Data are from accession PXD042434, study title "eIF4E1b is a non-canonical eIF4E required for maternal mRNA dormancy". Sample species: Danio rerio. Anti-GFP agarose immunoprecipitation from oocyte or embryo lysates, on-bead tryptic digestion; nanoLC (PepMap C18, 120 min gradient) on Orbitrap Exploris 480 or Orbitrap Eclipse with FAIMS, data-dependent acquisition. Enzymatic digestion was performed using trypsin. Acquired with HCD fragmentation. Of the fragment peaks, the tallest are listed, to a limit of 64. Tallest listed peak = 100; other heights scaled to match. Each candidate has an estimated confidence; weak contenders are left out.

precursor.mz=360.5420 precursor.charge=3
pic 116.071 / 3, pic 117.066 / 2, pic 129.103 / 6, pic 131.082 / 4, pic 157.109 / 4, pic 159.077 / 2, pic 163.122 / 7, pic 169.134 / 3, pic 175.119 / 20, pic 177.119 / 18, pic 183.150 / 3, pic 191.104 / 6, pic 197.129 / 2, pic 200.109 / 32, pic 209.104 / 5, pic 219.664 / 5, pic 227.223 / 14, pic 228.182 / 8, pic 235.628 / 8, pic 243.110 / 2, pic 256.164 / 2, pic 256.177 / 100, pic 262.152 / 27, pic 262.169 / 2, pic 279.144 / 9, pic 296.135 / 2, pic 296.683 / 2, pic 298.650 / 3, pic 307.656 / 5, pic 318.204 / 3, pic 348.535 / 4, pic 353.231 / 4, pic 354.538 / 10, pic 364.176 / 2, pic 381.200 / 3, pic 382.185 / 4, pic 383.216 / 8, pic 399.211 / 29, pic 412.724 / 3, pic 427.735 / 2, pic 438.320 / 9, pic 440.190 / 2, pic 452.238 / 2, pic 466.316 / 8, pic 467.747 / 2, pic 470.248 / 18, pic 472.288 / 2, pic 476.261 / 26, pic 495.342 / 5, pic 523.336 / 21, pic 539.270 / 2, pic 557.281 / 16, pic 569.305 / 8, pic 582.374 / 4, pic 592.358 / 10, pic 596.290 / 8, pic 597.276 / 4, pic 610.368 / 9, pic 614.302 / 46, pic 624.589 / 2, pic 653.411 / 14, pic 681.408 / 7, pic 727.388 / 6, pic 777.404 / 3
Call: RVPLGSAHSR [99%]
Molecular formula: C45H78N18O13
Theoretical neutral mass: 1078.5996 Da
Error: +4.2 ppm
Backbone bonds with an ion: 8 of 9
From protein: Myosin phosphatase Rho-interacting protein isoform X1 (mprip, A0AC58GWG1)
Taxon: Danio rerio
Order taken from the database: R1-V2
Marked peaks:
| m/z | ion |
|---|---|
| 175.12 | y1 |
| 262.15 | y2 |
| 399.21 | y3 |
| 200.11 | y3^2+ |
| 470.25 | y4 |
| 235.63 | y4^2+ |
| 557.28 | y5 |
| 279.14 | y5^2+ |
| 614.30 | y6 |
| 307.66 | y6^2+ |
| 727.39 | y7 |
| 412.72 | y8^2+ |
| 256.18 | b2 |
| 353.23 | b3 |
| 177.12 | b3^2+ |
| 466.32 | b4 |
| 523.34 | b5 |
| 262.17 | b5^2+ |
| 610.37 | b6 |
| 681.41 | b7 |
| 157.11 | y1-H2O |
| 381.20 | y3-H2O |
| 382.19 | y3-NH3 |
| 191.10 | y3-H2O^2+ |
| 452.24 | y4-H2O |
| 539.27 | y5-H2O |
| 596.29 | y6-H2O |
| 597.28 | y6-NH3 |
| 298.65 | y6-H2O^2+ |
| 592.36 | b6-H2O |
| 296.68 | b6-H2O^2+ |
| 228.18 | a2 |
| 438.32 | a4 |
| 495.34 | a5 |
| 582.37 | a6 |
| 653.41 | a7 |
| 354.54 | prec-H2O^3+ |
| 131.08 | internal SA-CO |
| 159.08 | internal SA |
| 169.13 | internal VP-CO |
| 197.13 | internal VP |
| 209.10 | internal AH |
| 296.14 | internal SAH |